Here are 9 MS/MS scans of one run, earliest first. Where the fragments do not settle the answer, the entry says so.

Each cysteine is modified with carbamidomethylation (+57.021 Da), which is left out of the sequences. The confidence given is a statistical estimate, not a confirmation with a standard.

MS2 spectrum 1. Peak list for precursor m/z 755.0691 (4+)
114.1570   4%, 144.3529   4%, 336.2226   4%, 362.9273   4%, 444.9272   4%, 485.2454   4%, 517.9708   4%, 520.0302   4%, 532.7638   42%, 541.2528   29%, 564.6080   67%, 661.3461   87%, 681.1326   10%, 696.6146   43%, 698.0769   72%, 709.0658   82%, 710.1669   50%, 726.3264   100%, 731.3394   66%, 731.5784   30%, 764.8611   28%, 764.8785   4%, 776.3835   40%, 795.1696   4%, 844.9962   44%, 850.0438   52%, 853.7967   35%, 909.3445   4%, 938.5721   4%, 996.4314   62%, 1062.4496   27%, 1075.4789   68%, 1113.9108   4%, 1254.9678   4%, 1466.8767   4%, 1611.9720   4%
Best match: no reliable match

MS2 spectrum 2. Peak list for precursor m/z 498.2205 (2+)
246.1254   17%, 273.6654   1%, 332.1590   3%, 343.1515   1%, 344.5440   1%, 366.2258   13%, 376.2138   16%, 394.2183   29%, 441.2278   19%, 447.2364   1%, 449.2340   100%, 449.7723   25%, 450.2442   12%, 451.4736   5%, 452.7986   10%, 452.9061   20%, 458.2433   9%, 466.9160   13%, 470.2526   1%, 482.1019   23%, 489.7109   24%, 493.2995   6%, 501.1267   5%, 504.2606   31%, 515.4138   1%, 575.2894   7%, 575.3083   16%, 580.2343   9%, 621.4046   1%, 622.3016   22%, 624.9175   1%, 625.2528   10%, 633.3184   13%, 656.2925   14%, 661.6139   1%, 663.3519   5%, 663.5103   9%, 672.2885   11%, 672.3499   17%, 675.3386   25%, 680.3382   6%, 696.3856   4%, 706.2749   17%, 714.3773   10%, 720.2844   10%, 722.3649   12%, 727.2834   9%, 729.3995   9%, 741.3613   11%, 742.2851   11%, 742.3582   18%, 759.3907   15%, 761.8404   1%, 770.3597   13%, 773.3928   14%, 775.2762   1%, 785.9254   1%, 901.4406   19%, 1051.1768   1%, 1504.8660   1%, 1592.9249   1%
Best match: RPS[+79.9663]APMTR, probability 80%
What each peak is:
246.1254   17% [?], 273.6654   1% [?], 332.1590   3% [?], 343.1515   1% [?], 344.5440   1% [?], 366.2258   13% [?], 376.2138   16% [?], 394.2183   29% [b4-H3PO4], 441.2278   19% [?], 447.2364   1% [?], 449.2340   100% [p-H3PO4 2+], 449.7723   25% [?], 450.2442   12% [?], 451.4736   5% [?], 452.7986   10% [?], 452.9061   20% [?], 458.2433   9% [?], 466.9160   13% [?], 470.2526   1% [?], 482.1019   23% [?], 489.7109   24% [p-NH3 2+], 493.2995   6% [?], 501.1267   5% [?], 504.2606   31% [y4], 515.4138   1% [?], 575.2894   7% [y5], 575.3083   16% [?], 580.2343   9% [?], 621.4046   1% [?], 622.3016   22% [b6-H3PO4], 624.9175   1% [?], 625.2528   10% [?], 633.3184   13% [?], 656.2925   14% [?], 661.6139   1% [?], 663.3519   5% [?], 663.5103   9% [?], 672.2885   11% [?], 672.3499   17% [?], 675.3386   25% [?], 680.3382   6% [?], 696.3856   4% [?], 706.2749   17% [?], 714.3773   10% [?], 720.2844   10% [b6], 722.3649   12% [?], 727.2834   9% [?], 729.3995   9% [?], 741.3613   11% [y7-H3PO4], 742.2851   11% [y6], 742.3582   18% [?], 759.3907   15% [?], 761.8404   1% [?], 770.3597   13% [?], 773.3928   14% [?], 775.2762   1% [?], 785.9254   1% [?], 901.4406   19% [?], 1051.1768   1% [?], 1504.8660   1% [?], 1592.9249   1% [?]

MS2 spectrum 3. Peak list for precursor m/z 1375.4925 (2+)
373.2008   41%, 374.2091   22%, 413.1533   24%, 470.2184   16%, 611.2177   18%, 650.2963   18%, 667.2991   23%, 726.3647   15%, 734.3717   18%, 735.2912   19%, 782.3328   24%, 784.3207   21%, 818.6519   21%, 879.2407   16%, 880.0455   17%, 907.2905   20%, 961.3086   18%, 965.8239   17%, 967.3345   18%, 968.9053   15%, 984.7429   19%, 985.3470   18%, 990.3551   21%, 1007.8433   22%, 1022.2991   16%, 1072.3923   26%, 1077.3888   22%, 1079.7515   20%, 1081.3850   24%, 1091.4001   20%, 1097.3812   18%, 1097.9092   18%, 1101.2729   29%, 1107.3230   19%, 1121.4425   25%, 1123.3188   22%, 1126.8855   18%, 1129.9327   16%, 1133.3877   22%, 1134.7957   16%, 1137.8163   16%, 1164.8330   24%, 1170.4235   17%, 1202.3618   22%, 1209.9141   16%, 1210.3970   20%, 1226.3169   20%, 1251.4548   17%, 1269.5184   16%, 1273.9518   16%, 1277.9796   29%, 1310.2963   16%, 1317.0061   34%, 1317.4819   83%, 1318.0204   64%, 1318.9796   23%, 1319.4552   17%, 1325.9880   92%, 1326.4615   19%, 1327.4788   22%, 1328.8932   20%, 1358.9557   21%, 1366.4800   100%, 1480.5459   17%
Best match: unassigned

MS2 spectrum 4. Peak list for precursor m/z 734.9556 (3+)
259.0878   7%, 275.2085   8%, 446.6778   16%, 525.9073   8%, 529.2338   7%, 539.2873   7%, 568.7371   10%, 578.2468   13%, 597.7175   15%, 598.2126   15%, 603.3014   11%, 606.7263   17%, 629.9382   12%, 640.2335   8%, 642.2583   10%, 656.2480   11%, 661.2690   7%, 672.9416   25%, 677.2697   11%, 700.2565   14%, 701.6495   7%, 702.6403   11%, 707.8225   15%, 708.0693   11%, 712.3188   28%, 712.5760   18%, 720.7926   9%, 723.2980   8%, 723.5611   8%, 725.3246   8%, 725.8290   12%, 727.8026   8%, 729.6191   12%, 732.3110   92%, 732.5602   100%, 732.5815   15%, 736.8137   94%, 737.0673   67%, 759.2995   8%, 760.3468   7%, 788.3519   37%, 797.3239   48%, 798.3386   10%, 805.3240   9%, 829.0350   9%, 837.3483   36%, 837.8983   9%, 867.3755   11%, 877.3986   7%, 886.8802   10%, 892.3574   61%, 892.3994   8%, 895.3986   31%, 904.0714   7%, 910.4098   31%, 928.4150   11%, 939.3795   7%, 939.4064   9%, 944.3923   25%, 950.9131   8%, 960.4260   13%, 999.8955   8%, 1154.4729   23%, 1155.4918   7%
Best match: ELDDGQFDQEDGVTQVTCM[+15.9949], probability 50%
What each peak is:
259.0878   7% [?], 275.2085   8% [?], 446.6778   16% [?], 525.9073   8% [?], 529.2338   7% [?], 539.2873   7% [?], 568.7371   10% [?], 578.2468   13% [?], 597.7175   15% [?], 598.2126   15% [?], 603.3014   11% [?], 606.7263   17% [?], 629.9382   12% [?], 640.2335   8% [?], 642.2583   10% [?], 656.2480   11% [?], 661.2690   7% [?], 672.9416   25% [?], 677.2697   11% [?], 700.2565   14% [?], 701.6495   7% [?], 702.6403   11% [?], 707.8225   15% [?], 708.0693   11% [?], 712.3188   28% [?], 712.5760   18% [?], 720.7926   9% [?], 723.2980   8% [?], 723.5611   8% [?], 725.3246   8% [?], 725.8290   12% [?], 727.8026   8% [?], 729.6191   12% [?], 732.3110   92% [?], 732.5602   100% [?], 732.5815   15% [?], 736.8137   94% [?], 737.0673   67% [?], 759.2995   8% [?], 760.3468   7% [?], 788.3519   37% [?], 797.3239   48% [?], 798.3386   10% [?], 805.3240   9% [b7], 829.0350   9% [?], 837.3483   36% [y7-NH3], 837.8983   9% [?], 867.3755   11% [?], 877.3986   7% [?], 886.8802   10% [?], 892.3574   61% [?], 892.3994   8% [?], 895.3986   31% [?], 904.0714   7% [?], 910.4098   31% [?], 928.4150   11% [?], 939.3795   7% [?], 939.4064   9% [?], 944.3923   25% [?], 950.9131   8% [?], 960.4260   13% [?], 999.8955   8% [?], 1154.4729   23% [?], 1155.4918   7% [?]

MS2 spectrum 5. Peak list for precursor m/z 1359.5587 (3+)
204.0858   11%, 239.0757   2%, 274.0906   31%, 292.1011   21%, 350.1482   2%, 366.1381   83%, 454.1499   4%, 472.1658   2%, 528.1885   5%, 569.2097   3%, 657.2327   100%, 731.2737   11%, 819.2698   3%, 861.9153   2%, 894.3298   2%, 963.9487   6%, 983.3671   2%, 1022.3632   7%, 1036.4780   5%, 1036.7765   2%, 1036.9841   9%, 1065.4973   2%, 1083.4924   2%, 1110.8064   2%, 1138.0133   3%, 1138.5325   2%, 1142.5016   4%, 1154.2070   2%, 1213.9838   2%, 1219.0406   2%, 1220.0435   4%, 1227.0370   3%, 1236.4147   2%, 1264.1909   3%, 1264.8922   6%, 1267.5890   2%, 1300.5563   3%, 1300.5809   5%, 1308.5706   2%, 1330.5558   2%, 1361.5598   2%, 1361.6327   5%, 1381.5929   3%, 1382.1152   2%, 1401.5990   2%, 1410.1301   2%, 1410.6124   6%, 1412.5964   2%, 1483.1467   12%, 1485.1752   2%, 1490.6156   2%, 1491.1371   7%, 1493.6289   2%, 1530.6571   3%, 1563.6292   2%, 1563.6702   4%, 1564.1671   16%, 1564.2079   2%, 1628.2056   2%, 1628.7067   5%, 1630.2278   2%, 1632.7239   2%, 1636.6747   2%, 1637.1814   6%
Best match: unknown

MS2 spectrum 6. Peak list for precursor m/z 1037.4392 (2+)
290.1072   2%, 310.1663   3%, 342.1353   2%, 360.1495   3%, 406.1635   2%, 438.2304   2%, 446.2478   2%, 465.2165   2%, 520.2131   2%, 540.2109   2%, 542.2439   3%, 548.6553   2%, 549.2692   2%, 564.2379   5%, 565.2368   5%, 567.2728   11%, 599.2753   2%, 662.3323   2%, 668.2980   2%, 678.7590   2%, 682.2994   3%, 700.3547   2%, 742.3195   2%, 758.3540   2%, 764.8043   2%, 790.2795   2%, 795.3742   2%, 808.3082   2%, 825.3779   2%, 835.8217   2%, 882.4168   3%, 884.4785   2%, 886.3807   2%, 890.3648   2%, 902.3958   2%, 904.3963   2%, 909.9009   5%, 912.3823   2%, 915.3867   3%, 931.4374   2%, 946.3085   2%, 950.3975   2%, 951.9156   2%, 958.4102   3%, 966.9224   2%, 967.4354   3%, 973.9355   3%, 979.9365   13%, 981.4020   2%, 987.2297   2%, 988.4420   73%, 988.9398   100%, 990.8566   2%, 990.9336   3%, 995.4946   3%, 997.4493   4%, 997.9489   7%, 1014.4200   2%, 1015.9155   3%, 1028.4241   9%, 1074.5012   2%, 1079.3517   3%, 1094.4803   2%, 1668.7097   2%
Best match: no peptide assigned

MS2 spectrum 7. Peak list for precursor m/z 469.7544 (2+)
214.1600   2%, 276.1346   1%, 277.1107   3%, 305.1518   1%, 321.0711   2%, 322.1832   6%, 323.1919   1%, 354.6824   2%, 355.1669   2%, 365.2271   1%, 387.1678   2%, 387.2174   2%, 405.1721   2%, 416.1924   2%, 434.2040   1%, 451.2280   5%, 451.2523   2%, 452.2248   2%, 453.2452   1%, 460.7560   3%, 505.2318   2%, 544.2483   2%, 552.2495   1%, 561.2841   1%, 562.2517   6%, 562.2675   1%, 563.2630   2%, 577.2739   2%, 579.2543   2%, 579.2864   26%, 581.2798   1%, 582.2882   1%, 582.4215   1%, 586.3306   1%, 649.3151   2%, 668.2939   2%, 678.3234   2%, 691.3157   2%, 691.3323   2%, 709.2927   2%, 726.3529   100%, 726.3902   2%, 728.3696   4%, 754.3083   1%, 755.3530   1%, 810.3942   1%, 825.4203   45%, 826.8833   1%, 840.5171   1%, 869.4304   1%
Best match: IVFQEFR, probability 95%
Molecular formula: C45H67N11O11
What each peak is:
214.1600   2% [?], 276.1346   1% [int FQ], 277.1107   3% [?], 305.1518   1% [?], 321.0711   2% [?], 322.1832   6% [y2], 323.1919   1% [?], 354.6824   2% [?], 355.1669   2% [y5-NH3 2+], 365.2271   1% [?], 387.1678   2% [?], 387.2174   2% [?], 405.1721   2% [int FQE], 416.1924   2% [?], 434.2040   1% [y3-NH3], 451.2280   5% [y3], 451.2523   2% [?], 452.2248   2% [?], 453.2452   1% [?], 460.7560   3% [?], 505.2318   2% [?], 544.2483   2% [?], 552.2495   1% [?], 561.2841   1% [?], 562.2517   6% [?], 562.2675   1% [?], 563.2630   2% [?], 577.2739   2% [?], 579.2543   2% [?], 579.2864   26% [y4], 581.2798   1% [?], 582.2882   1% [?], 582.4215   1% [?], 586.3306   1% [?], 649.3151   2% [?], 668.2939   2% [?], 678.3234   2% [?], 691.3157   2% [?], 691.3323   2% [?], 709.2927   2% [?], 726.3529   100% [y5], 726.3902   2% [?], 728.3696   4% [?], 754.3083   1% [?], 755.3530   1% [?], 810.3942   1% [?], 825.4203   45% [y6], 826.8833   1% [?], 840.5171   1% [?], 869.4304   1% [?]

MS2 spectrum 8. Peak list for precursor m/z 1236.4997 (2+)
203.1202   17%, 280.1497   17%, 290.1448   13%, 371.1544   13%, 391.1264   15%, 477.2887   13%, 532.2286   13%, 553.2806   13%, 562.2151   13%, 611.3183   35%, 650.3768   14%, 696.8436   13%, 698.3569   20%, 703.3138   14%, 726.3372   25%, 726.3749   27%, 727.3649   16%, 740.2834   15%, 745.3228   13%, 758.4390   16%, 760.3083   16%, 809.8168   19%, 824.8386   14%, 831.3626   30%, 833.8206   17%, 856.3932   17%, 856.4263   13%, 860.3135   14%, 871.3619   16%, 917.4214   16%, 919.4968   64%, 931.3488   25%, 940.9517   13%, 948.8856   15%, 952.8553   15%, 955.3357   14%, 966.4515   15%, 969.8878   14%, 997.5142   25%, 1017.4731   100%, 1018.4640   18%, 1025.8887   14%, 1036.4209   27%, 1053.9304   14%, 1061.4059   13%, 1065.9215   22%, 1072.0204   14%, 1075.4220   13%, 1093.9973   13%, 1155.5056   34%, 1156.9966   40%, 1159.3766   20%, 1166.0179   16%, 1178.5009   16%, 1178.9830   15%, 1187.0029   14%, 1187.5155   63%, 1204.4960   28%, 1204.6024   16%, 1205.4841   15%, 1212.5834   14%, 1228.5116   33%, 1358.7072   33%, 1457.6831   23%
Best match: not identified

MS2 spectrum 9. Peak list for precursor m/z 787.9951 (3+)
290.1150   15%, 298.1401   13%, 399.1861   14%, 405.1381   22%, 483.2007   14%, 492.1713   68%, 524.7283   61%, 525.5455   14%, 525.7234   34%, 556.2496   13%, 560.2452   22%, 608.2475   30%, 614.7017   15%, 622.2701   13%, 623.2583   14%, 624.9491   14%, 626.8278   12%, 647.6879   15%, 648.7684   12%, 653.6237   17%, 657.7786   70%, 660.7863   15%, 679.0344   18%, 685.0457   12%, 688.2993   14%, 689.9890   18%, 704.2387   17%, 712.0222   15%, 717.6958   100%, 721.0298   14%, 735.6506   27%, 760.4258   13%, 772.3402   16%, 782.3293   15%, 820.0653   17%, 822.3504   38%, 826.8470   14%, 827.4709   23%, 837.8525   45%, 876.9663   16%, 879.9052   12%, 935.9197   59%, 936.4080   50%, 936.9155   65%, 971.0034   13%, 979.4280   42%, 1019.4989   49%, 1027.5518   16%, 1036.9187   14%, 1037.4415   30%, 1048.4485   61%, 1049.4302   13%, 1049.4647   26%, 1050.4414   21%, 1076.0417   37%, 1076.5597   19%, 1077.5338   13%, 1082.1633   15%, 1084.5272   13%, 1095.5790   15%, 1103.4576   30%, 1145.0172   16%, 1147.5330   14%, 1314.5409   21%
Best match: no peptide assigned

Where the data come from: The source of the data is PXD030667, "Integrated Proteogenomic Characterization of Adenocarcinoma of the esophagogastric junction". Sampled organism(s): Homo sapiens. Proteogenomic study of adenocarcinoma of the esophagogastric junction (AEG), profiling the proteome and phosphoproteome of tumor tissues and paired normal adjacent tissues from 103 untreated patients. Tumor versus normal differences and proteomic subtypes of tumors were examined. The proteins had been digested by trypsin. Recorded on autoflex.